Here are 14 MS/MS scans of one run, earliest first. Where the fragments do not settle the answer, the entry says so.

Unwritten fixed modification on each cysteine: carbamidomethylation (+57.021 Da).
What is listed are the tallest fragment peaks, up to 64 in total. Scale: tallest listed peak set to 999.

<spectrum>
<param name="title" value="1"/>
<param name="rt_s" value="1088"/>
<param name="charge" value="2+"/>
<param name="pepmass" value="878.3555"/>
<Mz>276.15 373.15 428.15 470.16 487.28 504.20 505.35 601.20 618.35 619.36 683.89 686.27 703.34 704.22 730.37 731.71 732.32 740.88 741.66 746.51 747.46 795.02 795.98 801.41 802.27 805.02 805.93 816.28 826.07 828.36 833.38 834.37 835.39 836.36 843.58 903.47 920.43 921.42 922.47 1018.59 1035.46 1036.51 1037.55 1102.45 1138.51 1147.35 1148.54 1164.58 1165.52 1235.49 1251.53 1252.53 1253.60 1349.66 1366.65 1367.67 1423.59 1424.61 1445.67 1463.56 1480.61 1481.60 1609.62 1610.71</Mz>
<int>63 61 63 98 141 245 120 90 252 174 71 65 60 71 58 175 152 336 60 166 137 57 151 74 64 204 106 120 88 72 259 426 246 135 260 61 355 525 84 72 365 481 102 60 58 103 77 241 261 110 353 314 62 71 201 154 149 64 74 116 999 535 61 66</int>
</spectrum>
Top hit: FQGGN[+0.9840]SEDSSQNNQDK
Match confidence: medium, 80%
Next best: FQGGNSEDSSQNN[+0.9840]QDK - very low, 5%; FQGGNSEDSSQ[+0.9840]NNQDK - very low, 5%
Source protein: Membrane protein P80 (mhp363, Q600U1)
Fragment assignments (top candidate):
- 276.15: b2
- 373.15: b4-17
- 487.28: b5-18 or y4-17
- 504.20: y4
- 601.20: y5-17
- 618.35: y5
- 683.89: y12(2+)
- 703.34: b7-18
- 704.22: b7-17
- 740.88: y14(2+)
- 746.51: y6
- 795.98: y15-18(2+)
- 805.02: y15(2+)
- 833.38: y7
- 836.36: b8
- 903.47: y8-17
- 920.43: y8
- 1018.59: y9-17
- 1035.46: y9
- 1138.51: b11
- 1164.58: y10
- 1235.49: b12-17
- 1251.53: y11
- 1366.65: y12 or b13
- 1423.59: y13
- 1424.61: y13+i
- 1463.56: y14-17
- 1480.61: y14
- 1481.60: y14+i
- 1609.62: b15
- 1610.71: b15+i

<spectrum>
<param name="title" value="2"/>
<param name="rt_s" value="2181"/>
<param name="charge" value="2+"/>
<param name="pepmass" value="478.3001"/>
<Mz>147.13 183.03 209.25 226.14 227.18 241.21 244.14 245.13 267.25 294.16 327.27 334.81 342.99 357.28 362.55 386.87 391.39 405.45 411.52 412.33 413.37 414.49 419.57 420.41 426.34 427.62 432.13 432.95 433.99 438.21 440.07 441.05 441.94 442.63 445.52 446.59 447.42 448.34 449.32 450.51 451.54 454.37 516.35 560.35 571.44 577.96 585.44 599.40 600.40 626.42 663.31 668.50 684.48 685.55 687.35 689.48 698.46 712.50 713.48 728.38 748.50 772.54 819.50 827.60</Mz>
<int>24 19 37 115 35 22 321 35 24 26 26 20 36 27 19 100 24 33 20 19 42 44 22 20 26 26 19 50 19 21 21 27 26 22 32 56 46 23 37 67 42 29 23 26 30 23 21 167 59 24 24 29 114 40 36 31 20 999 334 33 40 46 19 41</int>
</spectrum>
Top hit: TREVLLPK
Match confidence: fairly high, 85%
Next best: anything else - very low, 15%
Fragment assignments:
- 147.13: y1
- 226.14: y2-18
- 241.21: b2-17
- 244.14: y2
- 357.28: y3
- 386.87: b3
- 599.40: b5
- 600.40: b5+i
- 684.48: a6
- 698.46: y6
- 712.50: b6
- 713.48: b6+i

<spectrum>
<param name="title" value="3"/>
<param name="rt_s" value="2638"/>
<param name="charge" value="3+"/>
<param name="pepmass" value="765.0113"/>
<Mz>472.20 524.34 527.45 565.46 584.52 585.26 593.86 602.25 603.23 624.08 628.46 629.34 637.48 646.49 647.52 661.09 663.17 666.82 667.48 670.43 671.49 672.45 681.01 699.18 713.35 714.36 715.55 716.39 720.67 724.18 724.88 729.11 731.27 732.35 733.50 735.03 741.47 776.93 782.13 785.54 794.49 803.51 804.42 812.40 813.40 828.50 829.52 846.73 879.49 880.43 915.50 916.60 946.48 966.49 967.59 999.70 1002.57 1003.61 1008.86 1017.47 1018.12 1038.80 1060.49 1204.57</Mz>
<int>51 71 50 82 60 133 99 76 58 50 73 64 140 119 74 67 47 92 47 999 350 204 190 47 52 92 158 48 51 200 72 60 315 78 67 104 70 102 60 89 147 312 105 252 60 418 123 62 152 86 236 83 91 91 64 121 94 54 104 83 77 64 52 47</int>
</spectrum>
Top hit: QMPNMESQNSGSSSSAPAAAAAAK
Match confidence: fairly high, 90%
Source protein: P146 adhesin like-protein, p97 paralog (p146, Q5ZZM3)
Fragment assignments:
- 585.26: b5-17
- 602.25: b5
- 637.48: b12-18(2+)
- 646.49: b12(2+)
- 670.43: y8
- 671.49: y8+i
- 681.01: b13-18(2+)
- 713.35: b6-18
- 714.36: b6-17
- 731.27: b6
- 732.35: b6+i
- 741.47: y9
- 776.93: b15(2+)
- 782.13: y18(2+)
- 803.51: b16-18(2+)
- 812.40: b16(2+)
- 828.50: y10
- 829.52: y10+i
- 915.50: y11
- 916.60: y11+i
- 946.48: b8
- 1002.57: y12
- 1003.61: y12+i
- 1017.47: y22(2+)
- 1060.49: b9
- 1204.57: b11

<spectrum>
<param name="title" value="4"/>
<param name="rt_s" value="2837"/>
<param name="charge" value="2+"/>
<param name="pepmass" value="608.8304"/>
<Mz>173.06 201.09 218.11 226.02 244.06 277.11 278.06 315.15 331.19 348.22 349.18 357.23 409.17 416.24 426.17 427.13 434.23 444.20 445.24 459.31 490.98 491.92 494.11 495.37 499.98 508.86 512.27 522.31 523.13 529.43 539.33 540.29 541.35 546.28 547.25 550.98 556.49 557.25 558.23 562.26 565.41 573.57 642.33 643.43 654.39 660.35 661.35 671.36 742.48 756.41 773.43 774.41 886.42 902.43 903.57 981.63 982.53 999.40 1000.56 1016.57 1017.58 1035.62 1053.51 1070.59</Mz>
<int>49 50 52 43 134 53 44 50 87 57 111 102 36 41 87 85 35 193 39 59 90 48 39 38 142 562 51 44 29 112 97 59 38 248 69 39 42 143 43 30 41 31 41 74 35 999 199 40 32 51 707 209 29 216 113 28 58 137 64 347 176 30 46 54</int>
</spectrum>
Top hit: SLNEINSQIAK
Match confidence: high, 99%
Source protein: DUF31 domain-containing protein (mhp244, Q601F8)
Fragment assignments:
- 173.06: a2
- 218.11: y2
- 315.15: b3
- 331.19: y3
- 416.24: a4
- 426.17: b4-18
- 444.20: b4
- 445.24: b4+i
- 459.31: y4
- 499.98: y9-18(2+)
- 508.86: y9(2+)
- 539.33: b5-18
- 546.28: y5
- 547.25: y5+i
- 557.25: b5
- 558.23: b5+i
- 565.41: y10(2+)
- 642.33: y6-18
- 660.35: y6
- 661.35: y6+i
- 671.36: b6
- 756.41: y7-17
- 773.43: y7
- 774.41: y7+i
- 886.42: b8
- 902.43: y8
- 903.57: y8+i
- 982.53: b9-17
- 999.40: b9
- 1000.56: b9+i
- 1016.57: y9
- 1017.58: y9+i
- 1053.51: b10-17
- 1070.59: b10

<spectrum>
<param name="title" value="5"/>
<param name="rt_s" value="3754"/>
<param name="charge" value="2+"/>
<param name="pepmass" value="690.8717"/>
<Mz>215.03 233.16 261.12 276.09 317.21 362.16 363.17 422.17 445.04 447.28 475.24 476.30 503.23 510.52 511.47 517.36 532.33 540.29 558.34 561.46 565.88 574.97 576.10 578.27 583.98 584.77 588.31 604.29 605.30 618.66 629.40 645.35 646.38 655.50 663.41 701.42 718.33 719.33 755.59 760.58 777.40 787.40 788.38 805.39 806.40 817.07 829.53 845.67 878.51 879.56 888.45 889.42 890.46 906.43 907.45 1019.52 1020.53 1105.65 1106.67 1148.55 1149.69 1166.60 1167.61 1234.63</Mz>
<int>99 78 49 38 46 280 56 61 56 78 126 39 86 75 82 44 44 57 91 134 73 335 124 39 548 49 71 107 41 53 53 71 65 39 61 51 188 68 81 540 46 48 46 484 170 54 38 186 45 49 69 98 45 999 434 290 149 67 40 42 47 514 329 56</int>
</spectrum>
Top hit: TIFITSNTNLEK
Match confidence: high, 99%
Source protein: Transcriptional regulator (mhp101, Q601V0)
Fragment assignments:
- 215.03: b2
- 276.09: y2
- 362.16: b3
- 363.17: b3+i
- 447.28: a4
- 475.24: b4
- 476.30: b4+i
- 503.23: y4
- 558.34: b5-18
- 574.97: y10-18(2+)
- 583.98: y10(2+)
- 604.29: y5
- 605.30: y5+i
- 645.35: b6-18
- 663.41: b6
- 718.33: y6
- 719.33: y6+i
- 777.40: b7
- 787.40: y7-18
- 805.39: y7
- 806.40: y7+i
- 878.51: b8
- 888.45: y8-18
- 889.42: y8-17
- 890.46: y8-17+i
- 906.43: y8
- 907.45: y8+i
- 1019.52: y9
- 1020.53: y9+i
- 1105.65: b10
- 1106.67: b10+i
- 1148.55: y10-18
- 1166.60: y10
- 1167.61: y10+i
- 1234.63: b11

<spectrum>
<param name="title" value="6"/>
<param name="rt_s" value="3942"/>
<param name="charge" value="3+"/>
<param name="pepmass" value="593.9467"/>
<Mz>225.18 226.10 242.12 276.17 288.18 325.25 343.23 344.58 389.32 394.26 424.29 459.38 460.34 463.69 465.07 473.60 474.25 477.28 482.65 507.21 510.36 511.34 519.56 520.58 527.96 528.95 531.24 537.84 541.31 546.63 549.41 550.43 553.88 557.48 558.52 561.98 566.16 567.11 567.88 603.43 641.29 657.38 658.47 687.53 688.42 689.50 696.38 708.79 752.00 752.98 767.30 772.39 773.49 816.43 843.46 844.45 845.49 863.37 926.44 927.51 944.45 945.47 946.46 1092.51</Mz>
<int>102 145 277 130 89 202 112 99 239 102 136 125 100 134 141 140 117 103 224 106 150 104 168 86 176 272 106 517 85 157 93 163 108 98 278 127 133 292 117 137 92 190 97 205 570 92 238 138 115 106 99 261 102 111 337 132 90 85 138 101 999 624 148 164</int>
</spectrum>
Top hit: N[+0.9840]GSSSNNSNTQIWITR
Match confidence: medium, 70%
Next best: NGSSSN[+0.9840]NSNTQIWITR - very low, 10%; anything else - very low, 20%
Fragment assignments (top candidate):
- 242.12: b3-18
- 276.17: y2
- 389.32: y3
- 482.65: b10(2+)
- 531.24: b6-17
- 537.84: b11-18(2+)
- 603.43: b12(2+)
- 688.42: y5
- 689.50: y5+i
- 696.38: b13(2+)
- 816.43: y6
- 863.37: b9
- 1092.51: b11

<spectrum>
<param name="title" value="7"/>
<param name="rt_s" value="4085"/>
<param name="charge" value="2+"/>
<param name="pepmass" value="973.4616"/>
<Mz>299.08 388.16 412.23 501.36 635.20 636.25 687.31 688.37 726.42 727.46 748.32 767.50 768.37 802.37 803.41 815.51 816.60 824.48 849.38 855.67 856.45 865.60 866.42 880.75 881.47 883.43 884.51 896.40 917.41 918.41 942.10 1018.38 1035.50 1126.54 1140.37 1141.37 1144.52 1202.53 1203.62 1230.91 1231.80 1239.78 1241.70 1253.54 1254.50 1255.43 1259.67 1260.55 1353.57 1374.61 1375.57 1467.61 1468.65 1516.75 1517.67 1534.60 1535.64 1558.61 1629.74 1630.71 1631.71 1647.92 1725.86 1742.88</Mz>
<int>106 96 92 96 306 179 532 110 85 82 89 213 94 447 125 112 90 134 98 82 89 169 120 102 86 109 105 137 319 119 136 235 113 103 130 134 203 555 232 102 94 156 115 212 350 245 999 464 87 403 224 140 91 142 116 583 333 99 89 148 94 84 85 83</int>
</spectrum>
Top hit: GQLICDGPSTDN[+0.9840]GELALGK
Match confidence: fairly high, 85%
Next best: anything else - very low, 15%
Source protein: DNA-directed RNA polymerase subunit beta (rpoB, Q5ZZS1)
Fragment assignments:
- 299.08: b3
- 388.16: y4
- 412.23: b4
- 501.36: y5
- 687.31: y7 or b6
- 726.42: b7-18
- 802.37: y8
- 803.41: y8+i
- 824.48: y16(2+)
- 917.41: y9
- 918.41: y9+i
- 1018.38: y10
- 1144.52: b11
- 1202.53: y12
- 1203.62: y12+i
- 1259.67: y13
- 1260.55: y13+i
- 1374.61: y14
- 1375.57: y14+i
- 1534.60: y15
- 1535.64: y15+i
- 1558.61: b15
- 1629.74: b16 or y16-18
- 1630.71: y16-17
- 1631.71: y16-17+i
- 1742.88: b17 or y17-18

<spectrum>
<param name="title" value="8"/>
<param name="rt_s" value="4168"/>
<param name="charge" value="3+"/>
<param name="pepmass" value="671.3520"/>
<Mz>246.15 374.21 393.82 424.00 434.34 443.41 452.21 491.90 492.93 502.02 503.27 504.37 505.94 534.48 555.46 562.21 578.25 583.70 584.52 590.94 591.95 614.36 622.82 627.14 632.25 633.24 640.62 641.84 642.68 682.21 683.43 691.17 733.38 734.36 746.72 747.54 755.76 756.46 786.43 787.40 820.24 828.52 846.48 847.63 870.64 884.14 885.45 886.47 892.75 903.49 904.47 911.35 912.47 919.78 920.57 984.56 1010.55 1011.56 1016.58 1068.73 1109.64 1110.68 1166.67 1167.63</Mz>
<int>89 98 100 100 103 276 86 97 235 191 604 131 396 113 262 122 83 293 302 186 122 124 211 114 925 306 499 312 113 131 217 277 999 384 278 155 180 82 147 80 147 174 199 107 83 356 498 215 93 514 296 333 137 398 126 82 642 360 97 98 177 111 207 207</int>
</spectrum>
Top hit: VYTHPEIAVVGLTEEQAR
Match confidence: high, 99%
Source protein: Dihydrolipoyl dehydrogenase (pdhD, Q600F1)
Fragment assignments:
- 246.15: y2
- 374.21: y3
- 452.21: y8(2+)
- 492.93: y9-18(2+)
- 502.02: y9(2+)
- 503.27: y4
- 504.37: y4+i
- 505.94: b9(2+)
- 555.46: b10(2+)
- 632.25: y5
- 633.24: y5+i
- 640.62: b12(2+)
- 691.17: b13(2+)
- 733.38: y6
- 734.36: y6+i
- 756.46: y14(2+)
- 820.24: b15(2+)
- 846.48: y7
- 847.63: y7+i
- 884.14: b16(2+)
- 885.45: y8-18
- 903.49: y8
- 904.47: y8+i
- 911.35: b8
- 912.47: b8+i
- 919.78: b17(2+)
- 984.56: y9-18
- 1010.55: b9
- 1011.56: b9+i
- 1109.64: b10
- 1110.68: b10+i
- 1166.67: b11

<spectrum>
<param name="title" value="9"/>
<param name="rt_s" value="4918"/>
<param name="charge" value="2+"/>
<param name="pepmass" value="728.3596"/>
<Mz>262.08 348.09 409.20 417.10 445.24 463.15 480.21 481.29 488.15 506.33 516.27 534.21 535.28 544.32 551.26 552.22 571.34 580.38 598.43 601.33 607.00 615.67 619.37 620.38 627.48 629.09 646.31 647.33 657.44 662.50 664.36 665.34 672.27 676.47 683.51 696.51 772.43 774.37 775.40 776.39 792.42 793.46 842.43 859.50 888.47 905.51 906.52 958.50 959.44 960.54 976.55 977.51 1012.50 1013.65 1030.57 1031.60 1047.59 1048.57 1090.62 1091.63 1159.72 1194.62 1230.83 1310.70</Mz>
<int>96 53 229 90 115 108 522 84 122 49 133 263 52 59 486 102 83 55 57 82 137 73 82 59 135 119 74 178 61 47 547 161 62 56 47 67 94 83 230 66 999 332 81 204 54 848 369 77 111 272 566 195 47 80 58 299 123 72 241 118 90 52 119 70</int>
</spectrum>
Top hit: NSYNAIQ[+0.9840]LAAFDK
Match confidence: fairly high, 90%
Source protein: Large ribosomal subunit protein uL3 (rplC, Q601L5)
Fragment assignments:
- 262.08: y2
- 348.09: b3-17
- 409.20: y3
- 480.21: y4
- 481.29: y4+i
- 534.21: y5-17
- 535.28: y5-17+i
- 551.26: y5
- 552.22: y5+i
- 647.33: y6-17
- 662.50: y12-18(2+)
- 664.36: y6
- 665.34: y6+i
- 774.37: b7-18
- 775.40: b7-17 or y7-18
- 792.42: b7
- 793.46: y7
- 905.51: b8
- 906.52: y8
- 958.50: b9-18
- 959.44: b9-17
- 960.54: y9-17
- 976.55: b9
- 977.51: y9
- 1030.57: b10-17
- 1047.59: b10
- 1048.57: b10+i
- 1091.63: y10
- 1194.62: b11

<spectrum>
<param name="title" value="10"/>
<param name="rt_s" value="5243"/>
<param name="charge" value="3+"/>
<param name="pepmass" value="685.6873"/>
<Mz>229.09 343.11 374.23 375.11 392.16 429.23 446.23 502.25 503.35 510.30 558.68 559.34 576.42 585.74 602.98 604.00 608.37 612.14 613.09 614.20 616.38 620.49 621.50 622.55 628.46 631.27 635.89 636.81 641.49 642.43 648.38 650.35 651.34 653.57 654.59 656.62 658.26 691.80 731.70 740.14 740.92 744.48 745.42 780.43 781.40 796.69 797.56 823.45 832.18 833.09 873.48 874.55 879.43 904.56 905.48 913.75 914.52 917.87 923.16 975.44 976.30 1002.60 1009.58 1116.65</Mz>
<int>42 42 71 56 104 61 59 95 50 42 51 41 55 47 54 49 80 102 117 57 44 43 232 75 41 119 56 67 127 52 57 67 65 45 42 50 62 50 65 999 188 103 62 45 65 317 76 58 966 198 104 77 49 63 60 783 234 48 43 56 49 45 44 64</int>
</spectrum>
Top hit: NNYAIPHININNLEWTK via the M+1 peak
Match confidence: medium, 75%
Next best: NNYAIPHININ[+0.9840]NLEWTK - very low, 10%; NNYAIPHININN[+0.9840]LEWTK - very low, 10%
Source protein: Fructose-bisphosphate aldolase (fba, Q602D6)
Fragment assignments (top candidate):
- 229.09: b2
- 374.23: b3-18
- 392.16: b3
- 641.49: y16-18(3+)
- 740.14: y12(2+)
- 796.69: y13(2+)
- 832.18: y14(2+)
- 913.75: y15(2+)

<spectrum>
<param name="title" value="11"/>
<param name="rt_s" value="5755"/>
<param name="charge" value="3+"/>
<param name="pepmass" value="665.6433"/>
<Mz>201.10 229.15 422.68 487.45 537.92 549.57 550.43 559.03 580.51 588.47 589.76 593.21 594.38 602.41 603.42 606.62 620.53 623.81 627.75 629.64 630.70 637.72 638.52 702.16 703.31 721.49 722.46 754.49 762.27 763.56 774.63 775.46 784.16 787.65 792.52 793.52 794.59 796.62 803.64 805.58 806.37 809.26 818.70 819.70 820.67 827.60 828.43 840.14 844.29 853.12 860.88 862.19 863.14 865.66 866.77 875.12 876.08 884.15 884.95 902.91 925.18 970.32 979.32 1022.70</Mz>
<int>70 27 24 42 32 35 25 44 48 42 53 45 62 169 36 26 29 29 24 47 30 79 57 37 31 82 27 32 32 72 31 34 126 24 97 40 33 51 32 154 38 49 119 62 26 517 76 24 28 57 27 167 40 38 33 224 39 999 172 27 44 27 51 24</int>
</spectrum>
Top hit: DIISYVDETEAATSTITK with a calcium ion in place of two protons (+37.947 Da) (unlocalised)
Match confidence: fairly high, 90%
Source protein: 46 kDa surface antigen (p46, P0C0J7)
Fragment assignments:
- 201.10: a2
- 229.15: b2
- 602.41: b10(2+)
- 721.49: y7
- 722.46: y7+i
- 784.16: y14(2+)
- 792.52: y8
- 793.52: y8+i
- 818.70: y15-18(2+) or y15-17(2+)
- 827.60: y15(2+)
- 844.29: b7
- 884.15: y16(2+)

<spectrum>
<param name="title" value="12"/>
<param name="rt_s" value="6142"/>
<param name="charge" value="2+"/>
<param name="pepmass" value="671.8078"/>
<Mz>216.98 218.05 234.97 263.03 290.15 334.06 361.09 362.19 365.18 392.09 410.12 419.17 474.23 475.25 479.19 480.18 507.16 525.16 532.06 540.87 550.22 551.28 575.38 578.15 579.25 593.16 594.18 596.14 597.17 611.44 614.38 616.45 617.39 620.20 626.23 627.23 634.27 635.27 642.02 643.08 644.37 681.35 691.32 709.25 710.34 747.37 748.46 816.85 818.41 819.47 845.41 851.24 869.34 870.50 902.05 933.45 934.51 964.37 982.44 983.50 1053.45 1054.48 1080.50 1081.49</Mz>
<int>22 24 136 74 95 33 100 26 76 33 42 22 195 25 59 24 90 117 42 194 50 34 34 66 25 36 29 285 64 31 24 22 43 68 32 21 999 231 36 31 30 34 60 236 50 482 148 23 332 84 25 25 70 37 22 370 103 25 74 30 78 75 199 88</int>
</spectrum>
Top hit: N[+0.9840]FFDAICLADR
Match confidence: high, 99%
Source protein: Acyl carrier protein phosphodiesterase (acpD, Q600K2)
Fragment assignments:
- 234.97: a2
- 263.03: b2
- 290.15: y2
- 361.09: y3
- 362.19: y3+i
- 392.09: b3-18
- 410.12: b3
- 474.23: y4
- 475.25: y4+i
- 507.16: b4-18
- 525.16: b4
- 540.87: y9(2+)
- 578.15: b5-18
- 596.14: b5
- 597.17: b5+i
- 614.38: y10(2+)
- 634.27: y5
- 635.27: y5+i
- 691.32: b6-18
- 709.25: b6
- 710.34: b6+i
- 747.37: y6
- 748.46: y6+i
- 818.41: y7
- 819.47: y7+i
- 851.24: b7-18
- 869.34: b7
- 870.50: b7+i
- 933.45: y8
- 934.51: y8+i
- 964.37: b8-18
- 982.44: b8
- 983.50: b8+i
- 1053.45: b9
- 1080.50: y9
- 1081.49: y9+i

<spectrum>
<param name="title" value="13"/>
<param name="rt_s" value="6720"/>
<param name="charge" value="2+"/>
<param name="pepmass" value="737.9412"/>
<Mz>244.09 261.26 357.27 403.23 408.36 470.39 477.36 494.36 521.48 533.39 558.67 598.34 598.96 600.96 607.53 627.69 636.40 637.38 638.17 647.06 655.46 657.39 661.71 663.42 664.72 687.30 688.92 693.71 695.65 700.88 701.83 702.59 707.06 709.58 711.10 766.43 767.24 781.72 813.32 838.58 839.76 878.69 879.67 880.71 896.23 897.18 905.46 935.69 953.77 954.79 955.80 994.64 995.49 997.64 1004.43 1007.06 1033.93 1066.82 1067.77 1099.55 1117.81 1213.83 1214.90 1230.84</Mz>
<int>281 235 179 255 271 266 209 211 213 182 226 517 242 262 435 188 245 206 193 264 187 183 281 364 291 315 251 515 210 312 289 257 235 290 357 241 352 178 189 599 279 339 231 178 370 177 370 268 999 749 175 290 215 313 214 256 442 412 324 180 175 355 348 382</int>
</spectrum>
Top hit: FLFLDTPGILLPK via the M+1 peak
Match confidence: high, 99%
Source protein: Ribosome biogenesis GTPase A (mhp294, Q601A8)
Fragment assignments:
- 244.09: y2
- 261.26: b2
- 357.27: y3
- 408.36: b3
- 470.39: y4
- 477.36: y9(2+)
- 521.48: b4
- 607.53: y11(2+)
- 636.40: b5
- 838.58: y8
- 839.76: y8+i
- 935.69: y9-18
- 953.77: y9
- 954.79: y9+i
- 1066.82: y10
- 1067.77: y10+i
- 1117.81: b10
- 1213.83: y11
- 1230.84: b11

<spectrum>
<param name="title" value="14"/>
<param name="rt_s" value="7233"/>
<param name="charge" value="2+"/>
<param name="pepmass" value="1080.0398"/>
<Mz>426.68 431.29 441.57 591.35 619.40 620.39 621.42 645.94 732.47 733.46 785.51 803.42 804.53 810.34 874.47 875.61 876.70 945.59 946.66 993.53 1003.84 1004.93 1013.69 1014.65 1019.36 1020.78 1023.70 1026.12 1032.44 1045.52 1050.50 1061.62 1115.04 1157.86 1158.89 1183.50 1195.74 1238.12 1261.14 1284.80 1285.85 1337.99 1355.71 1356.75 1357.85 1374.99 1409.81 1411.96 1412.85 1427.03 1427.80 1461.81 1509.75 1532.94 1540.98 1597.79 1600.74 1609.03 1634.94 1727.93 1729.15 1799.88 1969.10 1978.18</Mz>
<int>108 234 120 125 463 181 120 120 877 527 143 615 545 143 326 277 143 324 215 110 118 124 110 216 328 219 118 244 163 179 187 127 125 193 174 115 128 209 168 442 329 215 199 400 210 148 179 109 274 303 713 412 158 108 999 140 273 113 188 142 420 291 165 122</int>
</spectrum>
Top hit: none found

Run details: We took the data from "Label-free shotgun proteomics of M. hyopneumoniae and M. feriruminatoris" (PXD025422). The study covers Mesomycoplasma hyopneumoniae 232 and Mycoplasma feriruminatoris. Whole-proteome label-free shotgun comparison of a slow-growing mycoplasma (M. hyopneumoniae) and a fast-growing one (M. feriruminatoris) to study proteome features linked to growth rate. Cells of each species were grown in their own medium, lysed with urea or SDS buffer, with two biological replicates per condition and species. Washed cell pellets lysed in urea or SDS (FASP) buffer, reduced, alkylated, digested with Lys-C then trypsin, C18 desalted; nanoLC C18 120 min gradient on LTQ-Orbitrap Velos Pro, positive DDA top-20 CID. Experimental condition: strain: 232; material: cells; medium: Hayflick medium without glucose with 0.5% sodium pyruvate; time: 48 h growth. Protease for the digest: trypsin. Fragmentation: CID; instrument: LTQ Orbitrap Velos. Expect fragment mass errors of up to 0.5 m/z.